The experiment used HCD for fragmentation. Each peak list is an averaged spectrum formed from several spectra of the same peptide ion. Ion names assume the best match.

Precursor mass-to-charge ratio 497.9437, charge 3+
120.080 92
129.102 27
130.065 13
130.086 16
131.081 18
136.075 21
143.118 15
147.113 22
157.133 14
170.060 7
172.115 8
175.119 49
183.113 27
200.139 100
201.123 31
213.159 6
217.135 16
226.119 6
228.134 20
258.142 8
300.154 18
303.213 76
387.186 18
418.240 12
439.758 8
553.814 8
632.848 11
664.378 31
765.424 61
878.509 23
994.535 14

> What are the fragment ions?
y1 = 175.119 | y2 = 303.213 | y3 = 418.240 | y5 = 664.378 | y6 = 765.424 | y7 = 878.509 | y7^2 = 439.758 | y9^2 = 553.814 | y11^2 = 632.848 | b2 = 228.134 | a2 = 200.139 | internal LS-H2O = 183.113 | internal LS = 201.123 | internal ALD = 300.154 | internal SALD = 387.186 | imm F = 120.080

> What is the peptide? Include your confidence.
- NLSALDITFVDKR - firm